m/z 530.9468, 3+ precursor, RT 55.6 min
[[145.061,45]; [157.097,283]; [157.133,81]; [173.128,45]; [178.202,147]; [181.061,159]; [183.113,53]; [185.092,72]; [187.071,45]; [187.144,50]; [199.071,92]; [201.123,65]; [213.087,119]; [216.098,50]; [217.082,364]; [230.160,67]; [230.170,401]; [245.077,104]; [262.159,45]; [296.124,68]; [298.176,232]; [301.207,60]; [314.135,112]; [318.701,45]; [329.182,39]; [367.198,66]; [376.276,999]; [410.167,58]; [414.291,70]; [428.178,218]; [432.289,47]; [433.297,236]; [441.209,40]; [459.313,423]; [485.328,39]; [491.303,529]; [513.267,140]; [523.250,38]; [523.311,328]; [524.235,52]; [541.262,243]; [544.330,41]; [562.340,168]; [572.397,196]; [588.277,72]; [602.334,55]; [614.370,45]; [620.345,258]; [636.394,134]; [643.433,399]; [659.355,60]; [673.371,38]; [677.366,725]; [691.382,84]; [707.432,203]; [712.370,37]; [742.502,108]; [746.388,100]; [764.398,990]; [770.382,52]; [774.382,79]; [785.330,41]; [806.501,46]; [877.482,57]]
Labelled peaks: y1 +K[TMT6plex] at 376.276 | y2 +M[Oxidation] at 523.311 | y2²⁺ at 262.159 | y3 +L at 636.394 | y3²⁺ at 318.701 | y4 +A at 707.432 | y5 +V at 806.501 | b2 +DE at 245.077 | b7 at 785.330 | y2-CH4SO at 459.313 | y2-CH4SO²⁺ at 230.160 | y3-CH4SO at 572.397 | y4-CH4SO at 643.433 | y5-CH4SO at 742.502 | a2 at 217.082 | a3 at 314.135 | int(TNL) at 329.182 | int(PDTN) at 428.178 | int(PDTNL) at 541.262 | tag ion at 230.170
Proposed peptide: DEPDTNLVALM[Oxidation]K[TMT6plex]
Reliability: confident
PTMs: oxidation on M11 and a TMT 6/10/11-plex tag on K12
Calculated mass: 1589.8174 Da
Error: +0.8 ppm
Protein match: Activator of 90 kDa heat shock protein ATPase homolog 1 (Ahsa1, Q8BK64)
Residues: 126-137
Species: Mus musculus
Precursor neutral mass: 1589.819 Da
Residues whose order the peaks leave open: D1-E2, P3-L7

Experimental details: Biological source: Mus musculus. Conditions of this sample: run type: fraction series; material: liver; genotype: Hlcs floxed; time: 24 h fasted; tmt mix: eGFP-injected control and iCre-injected Hlcs liver knockout; fraction: 22. Protease: trypsin. Fragment spectra were generated by HCD and measured on Orbitrap Fusion Lumos.